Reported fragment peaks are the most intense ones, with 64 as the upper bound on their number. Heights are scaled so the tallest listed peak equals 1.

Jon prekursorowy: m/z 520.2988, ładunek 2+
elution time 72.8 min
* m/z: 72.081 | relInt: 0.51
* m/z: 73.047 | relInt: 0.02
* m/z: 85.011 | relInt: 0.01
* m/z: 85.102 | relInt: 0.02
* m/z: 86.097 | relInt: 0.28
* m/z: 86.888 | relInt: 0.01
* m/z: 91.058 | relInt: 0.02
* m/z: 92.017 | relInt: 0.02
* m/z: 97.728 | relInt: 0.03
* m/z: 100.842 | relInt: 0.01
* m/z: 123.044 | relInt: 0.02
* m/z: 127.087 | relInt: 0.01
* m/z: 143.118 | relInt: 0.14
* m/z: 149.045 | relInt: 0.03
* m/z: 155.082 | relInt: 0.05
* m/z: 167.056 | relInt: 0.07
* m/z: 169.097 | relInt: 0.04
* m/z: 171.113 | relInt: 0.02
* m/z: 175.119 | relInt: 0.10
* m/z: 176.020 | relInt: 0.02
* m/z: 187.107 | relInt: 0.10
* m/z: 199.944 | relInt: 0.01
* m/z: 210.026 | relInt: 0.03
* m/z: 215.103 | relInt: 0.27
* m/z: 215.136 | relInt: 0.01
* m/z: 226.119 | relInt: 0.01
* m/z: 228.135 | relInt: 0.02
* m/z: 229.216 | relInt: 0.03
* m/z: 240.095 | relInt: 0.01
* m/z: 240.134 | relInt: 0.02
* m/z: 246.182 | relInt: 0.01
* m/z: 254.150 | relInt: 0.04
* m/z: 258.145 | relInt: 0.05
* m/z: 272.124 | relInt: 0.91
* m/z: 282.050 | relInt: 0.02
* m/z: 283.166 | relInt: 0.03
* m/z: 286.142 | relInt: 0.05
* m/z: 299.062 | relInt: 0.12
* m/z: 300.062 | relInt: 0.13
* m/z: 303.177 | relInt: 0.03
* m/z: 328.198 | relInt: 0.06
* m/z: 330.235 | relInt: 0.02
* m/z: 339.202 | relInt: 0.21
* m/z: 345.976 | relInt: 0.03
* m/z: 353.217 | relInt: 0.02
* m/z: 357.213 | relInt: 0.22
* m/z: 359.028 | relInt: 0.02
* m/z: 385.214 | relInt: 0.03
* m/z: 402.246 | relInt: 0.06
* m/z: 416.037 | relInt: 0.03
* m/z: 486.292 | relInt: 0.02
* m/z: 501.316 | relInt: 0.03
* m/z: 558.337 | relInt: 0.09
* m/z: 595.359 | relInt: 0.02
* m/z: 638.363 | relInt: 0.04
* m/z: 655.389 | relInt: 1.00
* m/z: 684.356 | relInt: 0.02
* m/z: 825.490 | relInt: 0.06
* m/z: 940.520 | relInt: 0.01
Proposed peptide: VDGLPGVVQR
Estimated confidence: confident
Lower-ranked matches: none close
Molecular formula: C45H78N14O14
Calculated monoisotopic mass: 1038.5822 Da
Mass error: +0.8 ppm
Intensity explained: 73%
Bonds covered: 9 of 9
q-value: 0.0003
Source protein: Uncharacterized protein (CHLRE_07g348850v5, A0A2K3DL58)
Taxon: Chlamydomonas reinhardtii
Precursor neutral mass: 1038.583 Da
Order not fixed by the main ion series: none
Assignments:
655.39,y(6)
272.12,b(3)
72.08,immonium V
86.10,immonium L/I
215.10,b(2)
143.12,int(GL-CO)
187.11,a(2)
175.12,y(1)
558.34,y(5)
825.49,y(8)
328.20,y(6)++
402.25,y(3)
286.14,int(DGL)
155.08,int(PG)
254.15,int(PGV)
303.18,y(2)
501.32,y(4)
228.14,int(VQ)
171.11,int(GL)
353.22,int(PGVV)
940.52,y(9)
127.09,int(PG-CO)

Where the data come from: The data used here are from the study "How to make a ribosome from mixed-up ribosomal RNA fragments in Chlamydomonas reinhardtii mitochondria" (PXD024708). Biological source: Chlamydomonas reinhardtii. The study characterises the mitochondrial ribosome of the green alga Chlamydomonas reinhardtii by biochemistry, cryo-EM, cryo-ET and amiRNA knockdowns. Mitoribosomes were isolated from purified mitochondria by sucrose density gradients, and gradient fractions were analysed by nanoLC-MS/MS to identify their protein composition. Only one run is deposited here. Proteins were cut into peptides with trypsin. Acquired on Q Exactive.